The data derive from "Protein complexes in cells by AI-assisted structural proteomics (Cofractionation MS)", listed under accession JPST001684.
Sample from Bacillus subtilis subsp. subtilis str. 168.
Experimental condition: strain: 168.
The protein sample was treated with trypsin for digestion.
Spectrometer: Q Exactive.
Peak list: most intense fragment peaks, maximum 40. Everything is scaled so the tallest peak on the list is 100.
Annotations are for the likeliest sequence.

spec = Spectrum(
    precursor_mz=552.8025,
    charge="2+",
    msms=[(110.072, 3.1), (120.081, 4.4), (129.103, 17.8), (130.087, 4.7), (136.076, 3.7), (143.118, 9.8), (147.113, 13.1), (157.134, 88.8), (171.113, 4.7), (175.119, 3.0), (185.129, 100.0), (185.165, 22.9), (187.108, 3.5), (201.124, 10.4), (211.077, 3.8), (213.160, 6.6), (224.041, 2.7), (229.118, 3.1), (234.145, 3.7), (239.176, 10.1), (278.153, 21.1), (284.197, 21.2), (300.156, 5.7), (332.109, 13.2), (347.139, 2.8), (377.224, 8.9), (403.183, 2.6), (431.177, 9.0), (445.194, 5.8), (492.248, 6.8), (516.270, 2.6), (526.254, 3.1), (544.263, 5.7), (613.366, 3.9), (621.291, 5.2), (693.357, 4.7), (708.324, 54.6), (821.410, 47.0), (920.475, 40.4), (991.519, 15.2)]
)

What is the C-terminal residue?
The residue is lysine (K).

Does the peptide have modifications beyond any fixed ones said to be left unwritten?
No, nothing to report.

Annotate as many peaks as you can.
147.113 = y_1 +K; 278.153 = y_2 +M; 377.224 = y_3 +V; 492.248 = y_4 +D; 621.291 = y_5 +E; 708.324 = y_6 +S; 821.410 = y_7 +L; 920.475 = y_8 +V; 991.519 = y_9 +A; 185.129 = b_2 +LA; 284.197 = b_3 +V; 613.366 = b_6 +LSE; 129.103 = y_1-H2O; 130.087 = y_1-NH3; 157.134 = a_2; 143.118 = int AV-CO; 171.113 = int AV; 185.165 = int VL-CO; 201.124 = int LS; 213.160 = int VL; 332.109 = int SED; 431.177 = int SEDV; 445.194 = int LSED

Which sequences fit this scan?
LAVLSEDVMK
Confidence: 0.99

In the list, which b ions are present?
b2, b3 and b6.

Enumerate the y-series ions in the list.
y1, y2, y3, y4, y5, y6, y7, y8 and y9.

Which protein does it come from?
Phosphoglucomutase (pgcA, P18159), residues 561 to 570.